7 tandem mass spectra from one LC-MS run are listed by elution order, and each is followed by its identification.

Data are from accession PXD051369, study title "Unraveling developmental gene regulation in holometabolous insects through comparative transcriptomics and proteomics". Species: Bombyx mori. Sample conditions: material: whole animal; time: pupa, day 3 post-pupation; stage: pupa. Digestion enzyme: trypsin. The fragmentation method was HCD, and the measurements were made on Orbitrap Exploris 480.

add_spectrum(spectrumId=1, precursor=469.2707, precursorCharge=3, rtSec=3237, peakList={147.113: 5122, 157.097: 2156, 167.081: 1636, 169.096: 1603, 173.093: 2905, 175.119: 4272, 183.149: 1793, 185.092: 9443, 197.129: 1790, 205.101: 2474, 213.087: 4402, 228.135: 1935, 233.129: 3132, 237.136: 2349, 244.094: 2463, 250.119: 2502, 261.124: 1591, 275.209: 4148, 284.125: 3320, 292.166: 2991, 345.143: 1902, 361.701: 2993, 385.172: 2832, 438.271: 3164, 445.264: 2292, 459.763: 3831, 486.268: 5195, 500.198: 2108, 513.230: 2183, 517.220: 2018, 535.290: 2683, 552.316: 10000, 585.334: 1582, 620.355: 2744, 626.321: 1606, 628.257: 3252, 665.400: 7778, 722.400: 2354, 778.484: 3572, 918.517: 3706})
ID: KVPYPVHVPVDR [strong, 90%]
Modifications: none | Monoisotopic mass: 1404.7878 Da | Backbone bonds with an ion: 4 of 11 | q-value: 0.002 | Neutral mass: 1404.790 Da | Order taken from the database: K1-Y4, P5-V6, H7-V8, P9-D11
Labelled peaks: y_1 = 175.12, y_6 2+ = 361.70, y_8 2+ = 459.76, y_4 = 486.27, y_6 = 722.40, y_8 = 918.52

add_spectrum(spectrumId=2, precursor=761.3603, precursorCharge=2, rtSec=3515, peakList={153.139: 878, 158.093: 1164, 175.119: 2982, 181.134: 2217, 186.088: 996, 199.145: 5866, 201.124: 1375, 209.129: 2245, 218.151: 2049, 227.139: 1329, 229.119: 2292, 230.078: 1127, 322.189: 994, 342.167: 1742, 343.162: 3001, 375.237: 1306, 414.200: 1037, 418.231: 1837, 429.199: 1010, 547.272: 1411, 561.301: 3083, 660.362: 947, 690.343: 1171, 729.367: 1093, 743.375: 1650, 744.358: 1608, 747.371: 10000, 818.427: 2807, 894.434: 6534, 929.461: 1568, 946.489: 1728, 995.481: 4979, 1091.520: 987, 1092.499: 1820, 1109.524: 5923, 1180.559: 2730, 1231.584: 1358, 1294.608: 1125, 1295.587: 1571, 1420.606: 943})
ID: [Acetyl]-ALDSM[Oxidation]QASLEAEAK [strong, 85%]; alternatively another sequence or form [very weak, 15%]
Modifications: acetylation on the N-terminus and oxidation on M5 | Monoisotopic mass: 1520.7028 Da | Backbone bonds with an ion: 9 of 13 | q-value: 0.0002 | Neutral mass: 1520.706 Da | Order taken from the database: A1-L2, A7-S8, A11-E12, A13-K14
Labelled peaks: a_2 = 199.15, y_2-NH3 = 201.12, b_2-H2O = 209.13, y_2 = 218.15, b_2 = 227.14, b_3 = 342.17, y_4 = 418.23, b_4 = 429.20, y_5 = 547.27, y_6 = 660.36, p-CH4SO 2+ = 729.37, y_8 = 818.43, y_9-NH3 = 929.46, y_9 = 946.49, y_11 = 1180.56, y_12-CH4SO = 1231.58, y_12 = 1295.59

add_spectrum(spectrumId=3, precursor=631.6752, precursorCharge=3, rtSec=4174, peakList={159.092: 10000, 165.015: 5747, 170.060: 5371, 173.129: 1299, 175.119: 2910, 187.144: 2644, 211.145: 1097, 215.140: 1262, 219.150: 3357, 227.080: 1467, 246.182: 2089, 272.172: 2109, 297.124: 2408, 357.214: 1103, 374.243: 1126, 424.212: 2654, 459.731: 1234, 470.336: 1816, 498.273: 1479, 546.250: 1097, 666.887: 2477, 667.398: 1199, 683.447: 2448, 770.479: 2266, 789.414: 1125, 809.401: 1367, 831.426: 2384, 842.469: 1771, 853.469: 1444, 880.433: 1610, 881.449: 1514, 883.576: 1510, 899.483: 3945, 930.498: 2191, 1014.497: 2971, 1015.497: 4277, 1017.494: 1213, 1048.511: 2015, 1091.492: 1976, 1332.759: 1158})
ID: WGTSQPSHQISPLVQVK as its M+1 isotope [strong, 90%]
Modifications: none | Monoisotopic mass: 1890.9952 Da | Backbone bonds with an ion: 6 of 16 | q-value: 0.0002 | Neutral mass: 1892.004 Da (M+1 peak) | Order taken from the database: G2-Q5, P6-I10, P12-V14, V16-K17
Labelled peaks: immonium W = 159.09, y_2 = 246.18, y_3-NH3 = 357.21, y_3 = 374.24, y_12 2+ = 666.89, y_6 = 683.45, y_7 = 770.48, y_16 2+ = 853.47, y_12 = 1332.76

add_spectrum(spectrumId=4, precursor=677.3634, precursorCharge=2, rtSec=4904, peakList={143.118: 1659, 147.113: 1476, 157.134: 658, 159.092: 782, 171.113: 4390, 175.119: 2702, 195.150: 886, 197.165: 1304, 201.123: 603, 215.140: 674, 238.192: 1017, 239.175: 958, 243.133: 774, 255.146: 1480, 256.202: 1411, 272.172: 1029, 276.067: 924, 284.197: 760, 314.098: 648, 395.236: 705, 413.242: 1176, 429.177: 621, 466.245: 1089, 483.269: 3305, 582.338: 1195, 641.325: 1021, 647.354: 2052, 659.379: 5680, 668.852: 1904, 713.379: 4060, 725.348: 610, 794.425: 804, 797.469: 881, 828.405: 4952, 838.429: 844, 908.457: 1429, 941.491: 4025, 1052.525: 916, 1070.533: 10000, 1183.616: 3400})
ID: [Acetyl]-KIEIDMVPNPR [strong, 90%]
Modifications: acetylation on the N-terminus | Monoisotopic mass: 1352.7122 Da | Backbone bonds with an ion: 9 of 10 | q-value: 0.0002 | Neutral mass: 1352.712 Da | Order taken from the database: P8-N9
Labelled peaks: a_1 = 143.12, b_1 = 171.11, y_1 = 175.12, internal-IE-CO = 215.14, internal-IE = 243.13, y_2-NH3 = 255.15, a_2 = 256.20, y_2 = 272.17, b_2 = 284.20, b_3 = 413.24, y_4-NH3 = 466.25, y_4 = 483.27, y_5 = 582.34, p-NH3 2+ = 668.85, y_6 = 713.38, y_7 = 828.41, y_8 = 941.49, y_9-H2O = 1052.53, y_9 = 1070.53, y_10 = 1183.62

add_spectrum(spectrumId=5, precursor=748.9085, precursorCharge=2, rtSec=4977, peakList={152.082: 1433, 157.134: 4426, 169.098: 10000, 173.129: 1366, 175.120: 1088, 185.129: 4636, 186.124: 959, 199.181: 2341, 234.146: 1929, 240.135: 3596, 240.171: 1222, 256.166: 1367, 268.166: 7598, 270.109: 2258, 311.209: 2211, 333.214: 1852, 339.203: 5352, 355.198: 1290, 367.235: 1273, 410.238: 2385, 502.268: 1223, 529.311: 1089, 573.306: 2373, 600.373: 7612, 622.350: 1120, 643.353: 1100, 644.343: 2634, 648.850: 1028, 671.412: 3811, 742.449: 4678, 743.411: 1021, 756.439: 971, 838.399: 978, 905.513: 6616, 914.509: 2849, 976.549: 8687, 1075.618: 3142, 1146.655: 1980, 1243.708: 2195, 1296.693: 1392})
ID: TVPGDISALNPSGIR [strong, 90%]
Modifications: none | Monoisotopic mass: 1495.7995 Da | Backbone bonds with an ion: 7 of 14 | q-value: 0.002 | Neutral mass: 1495.802 Da | Order taken from the database: T1-V2, P3-G4, D5-I6, S7-A8, P11-I14
Labelled peaks: a_2 = 173.13, y_1 = 175.12, b_4 = 355.20, y_5 = 529.31, y_6 = 643.35, y_13 2+ = 648.85, y_7 = 756.44, y_9 = 914.51, y_13 = 1296.69

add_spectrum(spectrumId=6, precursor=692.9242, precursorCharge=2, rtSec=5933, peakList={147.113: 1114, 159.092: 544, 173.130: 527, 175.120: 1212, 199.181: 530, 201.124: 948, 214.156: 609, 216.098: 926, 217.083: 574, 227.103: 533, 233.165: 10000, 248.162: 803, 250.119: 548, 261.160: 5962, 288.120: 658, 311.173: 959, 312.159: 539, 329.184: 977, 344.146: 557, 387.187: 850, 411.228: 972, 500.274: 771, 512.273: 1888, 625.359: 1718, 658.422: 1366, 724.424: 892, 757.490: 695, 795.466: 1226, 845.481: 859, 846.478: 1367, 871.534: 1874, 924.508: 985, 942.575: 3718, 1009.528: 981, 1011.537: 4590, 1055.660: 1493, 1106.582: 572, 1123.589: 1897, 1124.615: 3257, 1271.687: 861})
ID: LSQIANVSVLLAR as its M+1 isotope [very strong, 99%]
Modifications: none | Monoisotopic mass: 1382.8245 Da | Backbone bonds with an ion: 7 of 12 | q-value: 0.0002 | Neutral mass: 1383.834 Da (M+1 peak) | Order taken from the database: L1-S2, S8-A12
Labelled peaks: a_2 = 173.13, y_1 = 175.12, b_2 = 201.12, b_3-H2O = 311.17, b_3-NH3 = 312.16, b_3 = 329.18, y_6 = 658.42, y_7 = 757.49, y_8 = 871.53, y_9 = 942.58, y_10 = 1055.66

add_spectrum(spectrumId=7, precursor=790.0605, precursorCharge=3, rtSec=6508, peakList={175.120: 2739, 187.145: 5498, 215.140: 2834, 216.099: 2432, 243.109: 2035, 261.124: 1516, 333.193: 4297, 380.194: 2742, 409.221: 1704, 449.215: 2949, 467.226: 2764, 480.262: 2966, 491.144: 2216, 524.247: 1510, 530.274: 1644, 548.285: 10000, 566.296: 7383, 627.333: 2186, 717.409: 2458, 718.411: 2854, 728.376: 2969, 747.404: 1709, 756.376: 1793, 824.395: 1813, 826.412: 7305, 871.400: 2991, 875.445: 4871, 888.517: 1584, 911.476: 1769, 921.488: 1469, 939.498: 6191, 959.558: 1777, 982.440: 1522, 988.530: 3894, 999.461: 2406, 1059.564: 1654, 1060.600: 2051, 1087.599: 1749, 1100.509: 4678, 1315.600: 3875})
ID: EIHSVPYIISQTQDEFFWK as its M+1 isotope [very strong, 99%]
Modifications: none | Monoisotopic mass: 2366.1583 Da | Backbone bonds with an ion: 13 of 18 | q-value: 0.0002 | Neutral mass: 2367.160 Da (M+1 peak) | Order taken from the database: E1-H3, P6-Y7, S10-Q11, W18-K19
Labelled peaks: a_2 = 215.14, internal-SQ = 216.10, internal-PY = 261.12, y_2 = 333.19, b_3 = 380.19, b_4-H2O = 449.22, b_4 = 467.23, y_3 = 480.26, b_5-H2O = 548.29, b_5 = 566.30, y_4 = 627.33, y_5 = 756.38, b_7 = 826.41, y_6 = 871.40, b_8-H2O = 921.49, b_8 = 939.50, y_7-NH3 = 982.44, y_7 = 999.46, y_8 = 1100.51, y_10 = 1315.60